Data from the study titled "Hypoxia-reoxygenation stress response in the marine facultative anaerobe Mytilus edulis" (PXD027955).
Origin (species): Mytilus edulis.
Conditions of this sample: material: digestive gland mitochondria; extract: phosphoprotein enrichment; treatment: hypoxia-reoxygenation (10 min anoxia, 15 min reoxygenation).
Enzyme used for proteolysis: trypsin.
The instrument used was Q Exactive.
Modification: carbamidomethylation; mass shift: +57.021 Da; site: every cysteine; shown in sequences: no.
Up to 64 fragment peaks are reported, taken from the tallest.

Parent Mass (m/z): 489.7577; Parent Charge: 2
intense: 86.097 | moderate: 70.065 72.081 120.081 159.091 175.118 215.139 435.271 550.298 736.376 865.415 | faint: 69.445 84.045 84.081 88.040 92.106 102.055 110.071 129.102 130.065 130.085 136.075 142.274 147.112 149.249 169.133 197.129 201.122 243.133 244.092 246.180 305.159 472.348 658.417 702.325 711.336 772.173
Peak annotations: Imm-E-H2O at 84.05, Imm-L/I at 86.10, Imm-D at 88.04, Imm-E at 102.06, Imm-F at 120.08, Imm-W at 159.09, y1+ at 175.12, a2+ at 215.14, b2+ at 243.13, y2-NH3+ at 305.16, y3+ at 435.27, y4+ at 550.30, y5+ at 736.38, y6+ at 865.42
Peptide: IEWDLFR
ID confidence: confident
PTMs: none
Molecular formula: C47H67N11O12
Explained intensity: 69%
Backbone bonds with an ion: 5 of 6
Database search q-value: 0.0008
Protein match: COLEC12 (MEDL_28617, A0A8S3S690)
Position in protein: 352-358
Measured neutral mass: 977.501 Da
Stretches of unproven order: L5-F6